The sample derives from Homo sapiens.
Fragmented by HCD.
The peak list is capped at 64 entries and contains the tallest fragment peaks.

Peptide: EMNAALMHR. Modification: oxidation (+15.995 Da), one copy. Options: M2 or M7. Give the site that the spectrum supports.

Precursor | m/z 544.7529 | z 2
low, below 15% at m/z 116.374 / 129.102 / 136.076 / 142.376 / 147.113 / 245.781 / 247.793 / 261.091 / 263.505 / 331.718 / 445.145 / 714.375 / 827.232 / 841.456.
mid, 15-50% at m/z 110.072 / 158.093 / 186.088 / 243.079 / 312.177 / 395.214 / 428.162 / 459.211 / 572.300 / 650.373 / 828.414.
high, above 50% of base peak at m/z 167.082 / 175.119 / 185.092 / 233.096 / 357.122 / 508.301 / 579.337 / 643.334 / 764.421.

y4 at 572.300, y5 at 643.334 and y7 at 828.414 can be matched with the modification on M7, but not with it on M2. Answer: M7 (EMNAALM(ox)HR).

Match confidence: 99%
Matched peaks: {"immonium H": 110.072, "y1-NH3": 158.093, "y1": 175.119, "int(NA)": 186.088, "a2": 233.096, "b2-H2O": 243.079, "b2": 261.091, "y2": 312.177, "b3-H2O": 357.122, "y3-CH4SO": 395.214, "b4-H2O": 428.162, "y3": 459.211, "y4-CH4SO": 508.301, "y4": 572.300, "y5-CH4SO": 579.337, "y5": 643.334, "y6-CH4SO": 650.373, "y6": 714.375, "y7-CH4SO": 764.421, "y7": 828.414}